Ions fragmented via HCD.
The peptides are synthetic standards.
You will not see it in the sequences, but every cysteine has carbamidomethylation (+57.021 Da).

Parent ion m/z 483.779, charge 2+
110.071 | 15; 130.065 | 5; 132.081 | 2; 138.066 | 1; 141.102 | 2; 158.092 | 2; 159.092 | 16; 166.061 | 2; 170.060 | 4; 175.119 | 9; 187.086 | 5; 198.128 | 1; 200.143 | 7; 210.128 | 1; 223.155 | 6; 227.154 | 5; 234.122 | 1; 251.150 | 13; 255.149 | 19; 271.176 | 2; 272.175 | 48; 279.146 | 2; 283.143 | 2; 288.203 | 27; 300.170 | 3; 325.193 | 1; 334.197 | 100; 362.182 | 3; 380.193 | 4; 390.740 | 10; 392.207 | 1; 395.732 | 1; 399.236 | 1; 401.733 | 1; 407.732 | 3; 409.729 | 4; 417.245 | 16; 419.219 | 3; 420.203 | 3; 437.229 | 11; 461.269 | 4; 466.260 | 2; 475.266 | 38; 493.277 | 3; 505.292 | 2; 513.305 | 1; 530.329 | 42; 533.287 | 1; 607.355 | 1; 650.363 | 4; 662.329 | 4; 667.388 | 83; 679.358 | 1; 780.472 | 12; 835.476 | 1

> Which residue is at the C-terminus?
That is arginine (R).

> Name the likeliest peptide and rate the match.
WIHLELR
Match confidence: almost certain, 99%

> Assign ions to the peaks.
175.119 is y1; 288.203 is y2; 417.245 is y3; 530.329 is y4; 667.388 is y5; 334.197 is y5 2+; 780.472 is y6; 390.740 is y6 2+; 300.170 is b2; 437.229 is b3; 679.358 is b5; 158.092 is y1-NH3; 271.176 is y2-NH3; 399.236 is y3-H2O; 513.305 is y4-NH3; 650.363 is y5-NH3; 325.193 is y5-H2O 2+; 419.219 is b3-H2O; 272.175 is a2; 475.266 is precursor-NH3 2+; 223.155 is int. IH-CO; 251.150 is int. IH; 362.182 is int. HLE-H2O; 380.193 is int. HLE; 493.277 is int. IHLE; 110.071 is immonium H; 159.092 is immonium W

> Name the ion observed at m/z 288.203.
m/z 288.203 is labelled y2, which refers to the last 2 residues (LR), charge 1+.

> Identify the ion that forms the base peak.
m/z: 334.197 | Ion: y5 2+ | Description: the last 5 residues (HLELR), charge 2+